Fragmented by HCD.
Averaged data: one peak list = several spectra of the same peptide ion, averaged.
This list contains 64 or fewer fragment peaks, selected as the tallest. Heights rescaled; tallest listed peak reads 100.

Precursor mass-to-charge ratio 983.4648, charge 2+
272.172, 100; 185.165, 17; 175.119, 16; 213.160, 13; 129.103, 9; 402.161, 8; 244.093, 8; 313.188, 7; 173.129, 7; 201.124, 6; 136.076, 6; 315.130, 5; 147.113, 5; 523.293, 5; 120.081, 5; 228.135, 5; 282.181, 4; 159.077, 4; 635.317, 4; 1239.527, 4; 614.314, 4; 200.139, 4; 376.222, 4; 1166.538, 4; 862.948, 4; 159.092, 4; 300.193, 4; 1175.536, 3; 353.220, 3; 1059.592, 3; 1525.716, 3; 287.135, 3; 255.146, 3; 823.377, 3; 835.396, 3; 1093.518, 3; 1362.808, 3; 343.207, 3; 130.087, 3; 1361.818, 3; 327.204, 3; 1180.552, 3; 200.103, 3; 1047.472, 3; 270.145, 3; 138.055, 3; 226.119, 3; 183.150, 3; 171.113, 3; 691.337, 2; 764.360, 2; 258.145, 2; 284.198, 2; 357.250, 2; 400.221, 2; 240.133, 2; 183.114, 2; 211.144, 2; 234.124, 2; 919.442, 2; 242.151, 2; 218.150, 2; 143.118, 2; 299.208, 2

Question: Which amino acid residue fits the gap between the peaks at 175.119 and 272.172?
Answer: gap=97.053; residue=proline (P); residue mass=97.053

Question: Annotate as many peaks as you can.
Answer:
y1 +R 175.119
y2 +P 272.172
y5 +TFD 635.317
y6 +E 764.360
y7 +A 835.396
y10 +QEM(+15.99) 1239.527
b2 +VI 213.160
b3 +S 300.193
b6 +AQD 614.314
y2-NH3 255.146
y9-CH4SO 1047.472
y10-CH4SO 1175.536
b3-H2O 282.181
b4-H2O 353.220
a2 185.165
int(SA) 159.077
int(IS-CO) 173.129
int(IS-H2O) 183.114
int(AQ) 200.103
int(IS) 201.124
int(IQ) 242.151
int(QD) 244.093
int(SAQ) 287.135
int(AQD) 315.130
int(ISAQ) 400.221
int(SAQD) 402.161
imm F 120.081

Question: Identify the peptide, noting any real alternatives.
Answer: VISAQDIQEM(+15.99)AETFDPR
Estimated confidence: 99%

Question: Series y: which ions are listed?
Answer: y1, y2, y5, y6, y7 and y10.

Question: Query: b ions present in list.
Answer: b2, b3 and b6.

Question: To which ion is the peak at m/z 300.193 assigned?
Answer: The peak at m/z 300.193 is assigned to b3, which represents the first 3 residues (VIS), charge 1+.

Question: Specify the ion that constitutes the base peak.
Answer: The signal at m/z 272.172 is annotated y2: the last 2 residues (PR), charge 1+.